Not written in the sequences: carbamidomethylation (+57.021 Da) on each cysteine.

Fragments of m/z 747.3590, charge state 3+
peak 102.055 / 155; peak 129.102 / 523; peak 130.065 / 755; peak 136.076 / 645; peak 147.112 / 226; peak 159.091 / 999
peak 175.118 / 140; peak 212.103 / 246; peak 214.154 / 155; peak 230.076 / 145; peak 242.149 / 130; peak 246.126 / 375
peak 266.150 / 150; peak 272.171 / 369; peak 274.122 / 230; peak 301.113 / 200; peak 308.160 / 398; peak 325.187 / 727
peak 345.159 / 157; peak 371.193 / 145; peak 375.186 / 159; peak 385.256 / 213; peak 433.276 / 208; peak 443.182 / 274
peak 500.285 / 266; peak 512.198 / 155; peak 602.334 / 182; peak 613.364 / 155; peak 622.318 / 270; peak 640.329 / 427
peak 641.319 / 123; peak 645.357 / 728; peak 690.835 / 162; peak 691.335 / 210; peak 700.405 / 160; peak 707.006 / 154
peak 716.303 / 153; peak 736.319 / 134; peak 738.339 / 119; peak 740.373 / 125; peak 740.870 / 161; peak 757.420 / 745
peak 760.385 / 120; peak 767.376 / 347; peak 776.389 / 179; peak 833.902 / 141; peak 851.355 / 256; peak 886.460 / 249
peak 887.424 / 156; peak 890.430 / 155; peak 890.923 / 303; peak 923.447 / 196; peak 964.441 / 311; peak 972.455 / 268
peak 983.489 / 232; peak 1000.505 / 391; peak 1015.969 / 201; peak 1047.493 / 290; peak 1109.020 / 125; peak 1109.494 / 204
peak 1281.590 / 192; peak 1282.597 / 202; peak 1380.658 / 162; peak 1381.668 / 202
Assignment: QIEPTAPTEDSANEGSIDLPR (almost certain)
Mods: none; Molecular formula: C93H150N26O38; Theoretical neutral mass: 2239.0604 Da; Intensity explained: 26%; Bond coverage: 12 of 20
Fragment matches:
175.118  y1
272.171  y2
385.256  y3
500.285  y4
613.364  y5
700.405  y6
757.420  y7
886.460  y8
1000.505  y9
242.149  b2
371.193  b3
640.329  b6
1047.493  y20-H2O^2+
622.318  b6-H2O
214.154  a2
301.113  int. NEG
102.055  immonium E
Another precursor seems to contribute: NPIPPTM(+15.99)WSYNDAVVDDKYDPDASKK (4+, m/z 746.35): y1 147.112, b2 212.103, b3 325.187, y4 433.276, y6 645.357, y7 760.385, b7 767.376, y8 923.447, y11 1281.590, y12 1380.658

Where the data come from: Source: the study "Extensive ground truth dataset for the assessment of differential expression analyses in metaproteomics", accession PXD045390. A ground-truth metaproteomics dataset built to benchmark statistical methods for differential protein abundance. Six microbes were grown in biological quadruplicate under one or two conditions (temperature, light, medium, or closely related strains) and their peptides were mixed at defined ratios into three background matrices (mouse feces, sterile corn root, gnotobiotic mouse feces), giving 13 mixes of different complexity in quadruplicate; pure cultures were also measured. The protease here was trypsin. The measurements used Orbitrap Exploris 480 as the mass spectrometer and HCD for fragmentation.